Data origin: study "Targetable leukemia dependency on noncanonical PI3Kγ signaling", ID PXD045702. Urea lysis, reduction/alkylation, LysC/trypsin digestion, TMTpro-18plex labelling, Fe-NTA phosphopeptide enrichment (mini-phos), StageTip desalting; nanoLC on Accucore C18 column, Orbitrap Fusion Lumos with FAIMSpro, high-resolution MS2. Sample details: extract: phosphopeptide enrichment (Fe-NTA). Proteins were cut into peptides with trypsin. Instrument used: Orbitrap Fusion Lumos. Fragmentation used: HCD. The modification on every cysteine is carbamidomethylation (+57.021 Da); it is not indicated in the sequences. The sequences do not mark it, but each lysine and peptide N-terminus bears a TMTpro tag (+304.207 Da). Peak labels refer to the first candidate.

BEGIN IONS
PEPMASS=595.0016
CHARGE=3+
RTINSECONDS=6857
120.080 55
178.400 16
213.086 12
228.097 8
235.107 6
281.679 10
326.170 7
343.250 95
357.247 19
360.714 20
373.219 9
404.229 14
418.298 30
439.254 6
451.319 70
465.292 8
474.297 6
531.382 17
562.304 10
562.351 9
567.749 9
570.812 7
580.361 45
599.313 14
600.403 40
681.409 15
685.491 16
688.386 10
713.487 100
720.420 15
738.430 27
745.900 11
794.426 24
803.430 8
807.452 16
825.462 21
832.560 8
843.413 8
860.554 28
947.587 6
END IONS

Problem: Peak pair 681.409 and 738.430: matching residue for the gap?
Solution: The match is glycine (G): gap 57.021, residue mass 57.021.

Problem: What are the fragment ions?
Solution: 451.319 = y1 +K, 580.361 = y2 +E, 681.409 = y3 +T, 738.430 = y4 +G, 825.462 = y5 +S, 418.298 = b1 +I, 531.382 = b2 +I, 562.351 = y2-H2O, 281.679 = y2-H2O++, 720.420 = y4-H2O, 360.714 = y4-H2O++, 807.452 = y5-H2O, 404.229 = y5-H2O++, 600.403 = b3-H3PO4, 713.487 = b4-H3PO4, 860.554 = b5-H3PO4, 947.587 = b6-H3PO4, 235.107 = internal FS, 120.080 = imm. F

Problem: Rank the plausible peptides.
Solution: IIS[+79.9663]IFSGTEK
Confidence: 99%

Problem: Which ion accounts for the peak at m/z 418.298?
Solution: At m/z 418.298: b1, corresponding to the first residue (I), charge 1+.